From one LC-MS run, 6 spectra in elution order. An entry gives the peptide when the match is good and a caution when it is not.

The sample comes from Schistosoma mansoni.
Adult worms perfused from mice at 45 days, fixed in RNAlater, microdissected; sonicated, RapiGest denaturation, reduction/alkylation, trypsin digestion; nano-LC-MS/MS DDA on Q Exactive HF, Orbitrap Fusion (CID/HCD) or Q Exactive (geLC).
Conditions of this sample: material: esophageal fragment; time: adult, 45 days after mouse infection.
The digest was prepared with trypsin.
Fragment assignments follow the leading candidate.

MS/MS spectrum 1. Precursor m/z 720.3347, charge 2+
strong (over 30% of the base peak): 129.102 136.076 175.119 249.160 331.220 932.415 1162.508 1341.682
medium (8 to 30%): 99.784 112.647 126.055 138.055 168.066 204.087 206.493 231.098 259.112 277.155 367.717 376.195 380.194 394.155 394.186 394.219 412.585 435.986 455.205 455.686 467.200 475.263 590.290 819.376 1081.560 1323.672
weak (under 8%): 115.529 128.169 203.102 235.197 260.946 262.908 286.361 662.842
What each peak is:
175.119 → y1 +R
376.195 → y3 +NS
475.263 → y4 +V
590.290 → y5 +D
932.415 → y8 +NNN
1162.508 → y10 +TE
277.155 → b2 +YL
249.160 → a2
203.102 → TE-CO internal
231.098 → TE internal
136.076 → imm(Y)
Call: YLTENNNDVNSR via the M+1 peak - 99%
Matched intensity: 47% | Backbone bonds with an ion: 6 of 11 | Neutral mass: 1438.655 Da (M+1 peak)

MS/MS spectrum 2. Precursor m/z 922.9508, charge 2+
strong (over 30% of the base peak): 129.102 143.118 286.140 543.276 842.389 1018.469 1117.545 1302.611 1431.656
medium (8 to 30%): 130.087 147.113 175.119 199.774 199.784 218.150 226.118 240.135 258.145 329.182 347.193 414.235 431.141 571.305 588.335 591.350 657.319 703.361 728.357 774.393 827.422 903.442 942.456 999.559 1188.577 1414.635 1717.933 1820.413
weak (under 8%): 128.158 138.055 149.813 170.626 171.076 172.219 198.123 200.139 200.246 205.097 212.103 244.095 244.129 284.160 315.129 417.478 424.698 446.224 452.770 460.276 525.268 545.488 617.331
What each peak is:
147.113 → y1 +K
218.150 → y2 +A
347.193 → y3 +E
460.276 → y4 +L
588.335 → y5 +Q
703.361 → y6 +D
774.393 → y7 +A
903.442 → y8 +E
1018.469 → y9 +D
1117.545 → y10 +V
1188.577 → y11 +A
1302.611 → y12 +N
1431.656 → y13 +E
286.140 → b2 +[+57.0215]-LD
414.235 → b3 +K
543.276 → b4 +E
657.319 → b5 +N
728.357 → b6 +A
827.422 → b7 +V
942.456 → b8 +D
129.102 → y1-H2O
130.087 → y1-NH3
200.139 → y2-H2O
329.182 → y3-H2O
571.305 → y5-NH3
1414.635 → y13-NH3
525.268 → b4-H2O
143.118 → a1
258.145 → a2
244.095 → EN internal
244.129 → DK internal
315.129 → ENA internal
431.141 → DEAD internal
Call: [+57.0215]-LDKENAVDEADQLEAK - 75%; or something else - 25%
Neutral mass: 1843.887 Da

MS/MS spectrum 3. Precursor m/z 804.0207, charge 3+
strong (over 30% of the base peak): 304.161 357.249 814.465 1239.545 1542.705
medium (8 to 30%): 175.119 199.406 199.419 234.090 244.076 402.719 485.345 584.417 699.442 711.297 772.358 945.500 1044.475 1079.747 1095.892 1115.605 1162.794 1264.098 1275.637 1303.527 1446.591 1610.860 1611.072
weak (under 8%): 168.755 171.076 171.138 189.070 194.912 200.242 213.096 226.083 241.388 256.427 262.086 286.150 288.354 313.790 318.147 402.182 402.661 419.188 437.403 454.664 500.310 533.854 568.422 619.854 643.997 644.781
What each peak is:
357.249 → y3 +PLK
485.345 → y4 +K
584.417 → y5 +V
699.442 → y6 +D
814.465 → y7 +N[+0.9840]
945.500 → y8 +M
1115.605 → y10 +GL
1275.637 → y11 +C[+57.0215]
262.086 → b2 +C[+57.0215]T
244.076 → b2-H2O
234.090 → a2
402.182 → AC[+57.0215]GL internal
Call: C[+57.0215]TEC[+57.0215]GVNENAC[+57.0215]GLMN[+0.9840]DVKPLK - 90%
Matched intensity: 25% | Backbone bonds with an ion: 9 of 20 | Neutral mass: 2409.040 Da

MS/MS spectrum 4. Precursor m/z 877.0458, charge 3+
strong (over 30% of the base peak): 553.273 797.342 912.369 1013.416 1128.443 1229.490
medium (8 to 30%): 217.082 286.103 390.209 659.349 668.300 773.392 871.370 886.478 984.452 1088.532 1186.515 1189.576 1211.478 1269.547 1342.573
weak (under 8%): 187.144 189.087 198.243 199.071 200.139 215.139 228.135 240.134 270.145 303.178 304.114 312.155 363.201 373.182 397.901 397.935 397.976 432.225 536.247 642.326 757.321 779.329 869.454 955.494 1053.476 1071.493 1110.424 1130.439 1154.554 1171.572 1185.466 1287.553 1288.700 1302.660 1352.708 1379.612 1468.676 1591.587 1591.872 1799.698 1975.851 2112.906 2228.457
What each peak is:
303.178 → y2 +QR
390.209 → y3 +S
553.273 → y4 +Y
668.300 → y5 +D
797.342 → y6 +E
912.369 → y7 +D
1013.416 → y8 +T
1128.443 → y9 +D
1229.490 → y10 +T
1342.573 → y11 +L
200.139 → b2 +KA
363.201 → b3 +Y
757.321 → b6 +S[+79.9663]NI
871.370 → b7 +N
984.452 → b8 +L
1071.493 → b9 +S
536.247 → b9^2
1186.515 → b10 +D
1287.553 → b11 +T
373.182 → y3-NH3
779.329 → y6-H2O
1110.424 → y9-H2O
1211.478 → y10-H2O
432.225 → b4-H3PO4
659.349 → b6-H3PO4
773.392 → b7-H3PO4
886.478 → b8-H3PO4
1053.476 → b9-H2O
1088.532 → b10-H3PO4
1189.576 → b11-H3PO4
1269.547 → b11-H2O
1302.660 → b12-H3PO4
187.144 → TL-CO internal
189.087 → DT-CO internal
199.071 → DT-H2O internal
215.139 → TL internal
217.082 → DT internal
228.135 → NI internal
286.103 → SDT-H2O internal
304.114 → SDT internal
Call: KAYS[+79.9663]NINLSDTLTDTDEDYSQR - 98%
Matched intensity: 88% | Backbone bonds with an ion: 17 of 21 | Neutral mass: 2628.116 Da

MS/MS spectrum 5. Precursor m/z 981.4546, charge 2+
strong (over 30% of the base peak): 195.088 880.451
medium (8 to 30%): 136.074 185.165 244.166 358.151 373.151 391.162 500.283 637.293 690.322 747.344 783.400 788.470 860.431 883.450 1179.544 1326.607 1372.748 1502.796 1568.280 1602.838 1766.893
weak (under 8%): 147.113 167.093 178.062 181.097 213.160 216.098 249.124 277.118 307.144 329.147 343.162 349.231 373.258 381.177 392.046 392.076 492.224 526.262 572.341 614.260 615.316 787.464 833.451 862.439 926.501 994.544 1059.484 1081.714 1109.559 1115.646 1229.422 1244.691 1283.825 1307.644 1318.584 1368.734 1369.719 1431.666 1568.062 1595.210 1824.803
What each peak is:
147.113 → y1 +K
307.144 → y2 +C[+57.0215]
492.224 → y4 +GQ
690.322 → y6 +PT
747.344 → y7 +G
860.431 → y8 +I
1179.544 → y11 +STM
1326.607 → y12 +F
277.118 → b2 +EF
391.162 → b3 +N
373.151 → b3-H2O
249.124 → a2
Call: EFNLMFSTMIGPTGQC[+57.0215]K via the M+1 peak - 99%
Matched intensity: 19% | Backbone bonds with an ion: 10 of 16 | Neutral mass: 1960.895 Da (M+1 peak)

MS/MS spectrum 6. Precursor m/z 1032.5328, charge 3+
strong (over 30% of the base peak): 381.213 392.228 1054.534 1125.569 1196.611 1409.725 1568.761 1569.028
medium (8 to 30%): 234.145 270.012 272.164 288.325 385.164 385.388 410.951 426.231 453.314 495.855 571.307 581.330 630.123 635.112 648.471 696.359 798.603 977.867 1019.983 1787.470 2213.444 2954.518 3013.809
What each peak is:
234.145 → y2 +SK
381.213 → y3 +F
581.330 → y5 +SI
696.359 → y6 +D
1054.534 → y10
1125.569 → y11 +A
1196.611 → y12 +A
1409.725 → y14 +NV
571.307 → b6
426.231 → PTIN internal
Call: LAEASVTTLGDLSDPTINVAASSALDSIFSK via the M+2 peak - 90%
Matched intensity: 37% | Backbone bonds with an ion: 9 of 30 | Neutral mass: 3094.577 Da (M+2 peak)